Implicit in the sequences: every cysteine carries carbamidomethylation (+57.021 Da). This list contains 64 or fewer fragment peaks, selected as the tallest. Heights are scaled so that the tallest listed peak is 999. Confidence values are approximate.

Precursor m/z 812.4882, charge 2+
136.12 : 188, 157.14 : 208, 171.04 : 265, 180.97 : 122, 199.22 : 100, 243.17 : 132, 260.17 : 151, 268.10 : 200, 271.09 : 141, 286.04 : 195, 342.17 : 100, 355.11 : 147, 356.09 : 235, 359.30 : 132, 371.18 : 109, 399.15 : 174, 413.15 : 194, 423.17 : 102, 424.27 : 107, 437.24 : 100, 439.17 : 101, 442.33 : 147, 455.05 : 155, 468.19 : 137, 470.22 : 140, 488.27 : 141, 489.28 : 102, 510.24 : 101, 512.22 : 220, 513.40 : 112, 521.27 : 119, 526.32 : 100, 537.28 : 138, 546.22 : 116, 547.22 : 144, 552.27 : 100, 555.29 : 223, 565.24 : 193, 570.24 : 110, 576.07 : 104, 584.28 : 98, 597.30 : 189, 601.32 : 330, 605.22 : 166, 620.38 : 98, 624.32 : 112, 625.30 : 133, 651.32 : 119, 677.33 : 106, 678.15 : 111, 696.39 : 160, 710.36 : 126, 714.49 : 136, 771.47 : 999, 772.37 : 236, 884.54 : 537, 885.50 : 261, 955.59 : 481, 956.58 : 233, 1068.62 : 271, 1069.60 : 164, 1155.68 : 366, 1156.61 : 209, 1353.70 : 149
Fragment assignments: 771.47 -> y7 | 884.54 -> y8 | 955.59 -> y9 | 1155.68 -> y11 | 601.32 -> y5 | 1068.62 -> y10 | 885.50 -> y8 M+1 | 772.37 -> y7 M+1 | 956.58 -> y9 M+1 | 1156.61 -> y11 M+1 | 157.14 -> b2 | 1069.60 -> y10 M+1 | 696.39 -> y6-H2O | 260.17 -> y2 | 1353.70 -> y13 | 488.27 -> y4 | 271.09 -> b3 | 470.22 -> y4-H2O | 714.49 -> y6 | 359.30 -> y3 | 243.17 -> a3 or y2-NH3 | 651.32 -> b7-H2O | 342.17 -> y3-NH3
Suggested sequence: VGNPTSLALGILEVLK
Reliability: firm, 99%
Modifications: none | Elemental formula: C74H130N18O22 | Mass error: +0.7 ppm | Intensity explained: 50% | From protein: Glycosyl transferase, group 1 (Tery_4043, Q10XG7) | Position in protein: 335-350 | Species: Trichodesmium erythraeum | Precursor neutral mass: 1622.962 Da | Order not fixed by the main ion series: V1-G2, P4-T5, L15-K16

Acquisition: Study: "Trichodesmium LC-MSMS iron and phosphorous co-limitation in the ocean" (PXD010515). Sample source (organism): Trichodesmium erythraeum IMS101. Sample details: strain: IMS101. Proteins were cut into peptides with trypsin. The instrument was Orbitrap Fusion. Fragment masses are of low resolution, good to about 0.5 m/z.